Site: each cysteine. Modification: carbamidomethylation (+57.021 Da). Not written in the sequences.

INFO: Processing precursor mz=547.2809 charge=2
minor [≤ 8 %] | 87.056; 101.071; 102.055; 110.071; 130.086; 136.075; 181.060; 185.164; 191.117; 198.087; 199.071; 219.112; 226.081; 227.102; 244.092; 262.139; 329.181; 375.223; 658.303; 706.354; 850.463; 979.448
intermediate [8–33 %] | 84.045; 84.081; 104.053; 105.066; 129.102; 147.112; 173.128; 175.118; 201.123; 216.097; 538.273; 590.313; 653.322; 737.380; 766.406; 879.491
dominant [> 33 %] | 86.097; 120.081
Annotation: {"84.045": "immonium Q-NH3", "84.081": "immonium K-NH3", "86.097": "immonium L/I", "101.071": "a1+", "120.081": "immonium F", "129.102": "y1-H2O+", "130.086": "y1-NH3+", "147.112": "y1+", "216.097": "a2+", "226.081": "b2-H2O+", "244.092": "b2+", "262.139": "y2+", "329.181": "a3+", "375.223": "y3+", "538.273": "p-H2O++", "590.313": "y5+", "737.380": "y6+", "850.463": "y7+"}
Candidate peptides:
* QDLFSQLDK (confident)
Mods: none | Calculated monoisotopic mass: 1092.5451 Da | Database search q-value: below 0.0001 | From protein: 3-hydroxyacyl-CoA dehydrogenase (HADH, A0A671WSK9) | Position in protein: 123-131 | Protein's organism: Sparus aurata

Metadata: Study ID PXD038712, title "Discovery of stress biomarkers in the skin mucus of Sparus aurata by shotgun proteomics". The biological source of the sample is Sparus aurata. Sample details: material: skin mucus; treatment: hypoxia. enzyme=trypsin. Mass spectrometer: Q Exactive.